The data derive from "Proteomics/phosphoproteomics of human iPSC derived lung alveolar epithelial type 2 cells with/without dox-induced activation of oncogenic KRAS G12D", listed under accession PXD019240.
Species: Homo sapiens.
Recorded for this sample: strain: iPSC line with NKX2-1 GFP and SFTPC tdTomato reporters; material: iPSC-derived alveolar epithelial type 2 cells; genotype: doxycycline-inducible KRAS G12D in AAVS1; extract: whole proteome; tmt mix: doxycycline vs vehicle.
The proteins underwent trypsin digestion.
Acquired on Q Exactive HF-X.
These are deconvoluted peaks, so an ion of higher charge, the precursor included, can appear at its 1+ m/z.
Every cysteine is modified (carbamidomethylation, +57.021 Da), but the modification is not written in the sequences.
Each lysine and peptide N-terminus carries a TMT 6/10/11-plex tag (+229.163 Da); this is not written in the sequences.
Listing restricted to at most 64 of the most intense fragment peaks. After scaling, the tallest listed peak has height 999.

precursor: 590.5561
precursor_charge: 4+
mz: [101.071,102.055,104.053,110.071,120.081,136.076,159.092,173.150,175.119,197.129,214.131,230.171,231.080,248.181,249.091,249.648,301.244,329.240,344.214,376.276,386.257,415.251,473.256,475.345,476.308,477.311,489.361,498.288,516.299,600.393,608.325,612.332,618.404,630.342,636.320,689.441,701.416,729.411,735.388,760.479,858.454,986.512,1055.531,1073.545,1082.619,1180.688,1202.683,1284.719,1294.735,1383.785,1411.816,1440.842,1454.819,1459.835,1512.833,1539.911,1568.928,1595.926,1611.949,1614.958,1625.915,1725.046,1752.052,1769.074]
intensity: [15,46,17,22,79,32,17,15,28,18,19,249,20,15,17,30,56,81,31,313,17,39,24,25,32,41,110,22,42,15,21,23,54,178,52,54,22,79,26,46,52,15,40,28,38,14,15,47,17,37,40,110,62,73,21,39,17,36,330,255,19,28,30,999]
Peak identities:
mz,ion
376.276,y1 +K
489.361,y2 +I
618.404,y3 +E
689.441,y4 +A
760.479,y5 +A
344.214,b1 +N
415.251,b2 +A
516.299,b3 +T
630.342,b4 +N
729.411,b5 +V
858.454,b6 +E
986.512,b7 +Q
1073.545,b8 +S
600.393,y3-18
498.288,b3-18
612.332,b4-18
1055.531,b8-18
701.416,a5
101.071,imm Q
102.055,imm E
104.053,imm M
120.081,imm F
230.171,tag ion
Putative peptide: NATNVEQSFM[Oxidation]TMAAEIK
Confidence: tentative, 50%
Alternatives: NATNVEQSFMTM[Oxidation]AAEIK [tentative, 50%]
Protein match: Ras-related protein Rab-1A (RAB1A, P62820); Observed mass: 2358.195 Da